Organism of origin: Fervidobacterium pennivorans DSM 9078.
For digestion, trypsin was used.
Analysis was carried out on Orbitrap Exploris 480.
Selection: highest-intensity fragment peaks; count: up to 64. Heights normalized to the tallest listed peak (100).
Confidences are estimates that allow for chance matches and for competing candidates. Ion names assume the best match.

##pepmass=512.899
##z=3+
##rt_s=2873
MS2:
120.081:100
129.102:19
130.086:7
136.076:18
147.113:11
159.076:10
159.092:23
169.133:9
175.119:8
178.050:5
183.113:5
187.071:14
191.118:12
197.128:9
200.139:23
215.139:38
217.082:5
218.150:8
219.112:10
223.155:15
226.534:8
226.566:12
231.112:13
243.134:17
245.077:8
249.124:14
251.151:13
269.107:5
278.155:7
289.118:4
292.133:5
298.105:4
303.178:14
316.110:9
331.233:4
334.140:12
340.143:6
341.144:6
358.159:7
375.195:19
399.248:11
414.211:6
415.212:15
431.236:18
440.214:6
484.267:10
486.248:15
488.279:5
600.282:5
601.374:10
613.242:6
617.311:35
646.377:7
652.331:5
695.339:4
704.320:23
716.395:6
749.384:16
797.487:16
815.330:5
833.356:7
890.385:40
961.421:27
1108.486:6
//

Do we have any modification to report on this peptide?
The answer is no.

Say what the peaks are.
  147.113 y1+
  278.155 y2+
  415.212 y3+
  486.248 y4+
  890.385 y8+
  961.421 y9+
  1108.486 y10+
  243.134 b2+
  358.159 b3+
  704.320 b7+
  833.356 b8+
  129.102 y1-H2O+
  130.086 y1-NH3+
  215.139 a2+
  334.140 int(DAF)
  340.143 int(MAH)
  120.081 immonium F

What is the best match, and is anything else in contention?
LEDAFAGESMAHMK
Match confidence: 99%

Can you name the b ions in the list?
b2, b3, b7 and b8.